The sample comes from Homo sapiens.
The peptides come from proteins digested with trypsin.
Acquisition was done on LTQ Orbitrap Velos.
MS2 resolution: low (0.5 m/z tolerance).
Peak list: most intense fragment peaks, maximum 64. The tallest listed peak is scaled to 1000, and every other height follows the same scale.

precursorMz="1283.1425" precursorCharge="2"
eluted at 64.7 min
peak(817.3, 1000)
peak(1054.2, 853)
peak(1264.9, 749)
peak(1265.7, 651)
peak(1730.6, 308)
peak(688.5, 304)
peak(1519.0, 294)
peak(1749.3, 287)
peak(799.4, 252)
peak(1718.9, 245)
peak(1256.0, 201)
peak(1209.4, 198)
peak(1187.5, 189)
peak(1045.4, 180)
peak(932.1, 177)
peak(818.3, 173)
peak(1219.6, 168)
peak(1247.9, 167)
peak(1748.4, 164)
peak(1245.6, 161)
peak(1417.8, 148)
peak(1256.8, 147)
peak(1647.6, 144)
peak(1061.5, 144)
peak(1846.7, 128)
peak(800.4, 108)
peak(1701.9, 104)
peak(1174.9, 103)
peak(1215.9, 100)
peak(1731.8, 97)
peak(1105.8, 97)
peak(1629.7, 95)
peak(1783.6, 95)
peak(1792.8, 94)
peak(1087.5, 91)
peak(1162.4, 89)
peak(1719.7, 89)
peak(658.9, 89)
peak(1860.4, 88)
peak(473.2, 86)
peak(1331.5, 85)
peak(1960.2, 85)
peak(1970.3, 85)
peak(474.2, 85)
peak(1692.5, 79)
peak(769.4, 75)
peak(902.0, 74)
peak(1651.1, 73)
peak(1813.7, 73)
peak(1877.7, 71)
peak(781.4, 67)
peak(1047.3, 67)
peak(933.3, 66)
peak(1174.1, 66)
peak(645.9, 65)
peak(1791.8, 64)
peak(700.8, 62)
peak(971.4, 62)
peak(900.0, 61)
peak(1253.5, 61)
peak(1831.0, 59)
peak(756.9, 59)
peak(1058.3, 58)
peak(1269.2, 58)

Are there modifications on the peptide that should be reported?
No.

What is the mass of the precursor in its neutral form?
In daltons, 2564.270, from (m/z − 1.00728) × 2.

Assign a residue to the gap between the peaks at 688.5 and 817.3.
A difference of 128.8 is observed; it matches glutamate (E), residue mass 129.0.

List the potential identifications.
ELTDFLQAETDKLEDEKSGLQR - confident

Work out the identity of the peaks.
473.2 (y4); 688.5 (y6); 799.4 (y7-18); 817.3 (y7); 818.3 (y7 13C); 1054.2 (y18^2); 1061.5 (y9); 1162.4 (y20^2); 1245.6 (b11-18); 1417.8 (y12); 1519.0 (y13); 1701.9 (y15-17); 1718.9 (y15); 1719.7 (y15 13C); 1730.6 (b15-18); 1846.7 (y16); 1877.7 (b16); 1960.2 (y17)

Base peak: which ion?
Peak m/z 817.3 -> y7: the last 7 residues (EKSGLQR), charge 1+.

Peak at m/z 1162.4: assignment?
m/z 1162.4 is assigned as y20^2, that is, the last 20 residues (TDFLQAETDKLEDEKSGLQR), charge 2+.